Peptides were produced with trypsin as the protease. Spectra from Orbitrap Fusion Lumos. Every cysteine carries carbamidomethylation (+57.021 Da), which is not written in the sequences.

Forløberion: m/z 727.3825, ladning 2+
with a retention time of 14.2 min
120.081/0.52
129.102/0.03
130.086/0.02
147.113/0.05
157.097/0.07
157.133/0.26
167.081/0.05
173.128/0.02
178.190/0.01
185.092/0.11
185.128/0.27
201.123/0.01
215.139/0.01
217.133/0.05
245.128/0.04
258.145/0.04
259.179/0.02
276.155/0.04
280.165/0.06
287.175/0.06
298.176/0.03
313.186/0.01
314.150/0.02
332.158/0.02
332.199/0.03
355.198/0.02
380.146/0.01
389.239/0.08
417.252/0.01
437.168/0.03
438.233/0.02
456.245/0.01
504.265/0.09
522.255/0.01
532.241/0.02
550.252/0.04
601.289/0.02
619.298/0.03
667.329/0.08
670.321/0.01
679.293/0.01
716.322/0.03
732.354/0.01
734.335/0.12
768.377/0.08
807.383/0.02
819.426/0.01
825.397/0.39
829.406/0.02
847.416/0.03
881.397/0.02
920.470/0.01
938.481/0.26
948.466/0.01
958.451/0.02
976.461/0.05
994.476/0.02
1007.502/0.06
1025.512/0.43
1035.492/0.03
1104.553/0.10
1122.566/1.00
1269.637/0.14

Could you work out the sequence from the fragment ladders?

In neutral form, the 2+ precursor at m/z 727.3825 has a mass of 1452.750 Da.

From a start of water plus a proton (19.018), the y ions read from the C-terminal end:
y1 147.113: +128.095 = K
y2 276.155: +129.042 = E
y3 389.239: +113.084 = L/I
y4 504.265: +115.026 = D
y5 667.329: +163.064 = Y
y6 768.377: +101.048 = T
y7 825.397: +57.020 = G
y8 938.481: +113.084 = L/I
y9 1025.512: +87.031 = S
y10 1122.566: +97.054 = P
y11 1269.637: +147.071 = F
From the last y ion to the intact peptide (MH+): 184.12 = a mass that would fit A + L/I

b series, N-terminal end first, starting from the mass of a proton (1.007):
b2 185.128: +184.121 = a mass that would fit A + L/I
b3 332.199: +147.071 = F

From these steps alone: <gap 184.121>FPSLGTYDLEK. Leu and Ile weigh the same, so both are written L.

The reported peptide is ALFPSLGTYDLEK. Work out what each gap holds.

184.121 = AL (calculated 184.121)
Calculated mass 1452.750 Da; observed 1452.750 Da.

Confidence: 99%
Assignments: 147.113: y1 | 276.155: y2 | 389.239: y3 | 504.265: y4 | 667.329: y5 | 768.377: y6 | 825.397: y7 | 938.481: y8 | 1025.512: y9 | 1122.566: y10 | 1269.637: y11 | 185.128: b2 | 332.199: b3 | 129.102: y1-H2O | 130.086: y1-NH3 | 258.145: y2-H2O | 807.383: y7-H2O | 920.470: y8-H2O | 1007.502: y9-H2O | 1104.553: y10-H2O | 157.133: a2 | 157.097: PS-CO internal | 167.081: PS-H2O internal | 173.128: SL-CO internal | 185.092: PS internal | 201.123: SL internal | 217.133: FP-CO internal | 245.128: FP internal | 280.165: PSL-H2O internal | 298.176: PSL internal | 314.150: FPS-H2O internal | 332.158: FPS internal | 355.198: PSLG internal | 380.146: TYD internal | 437.168: GTYD internal | 456.245: PSLGT internal | 120.081: imm(F)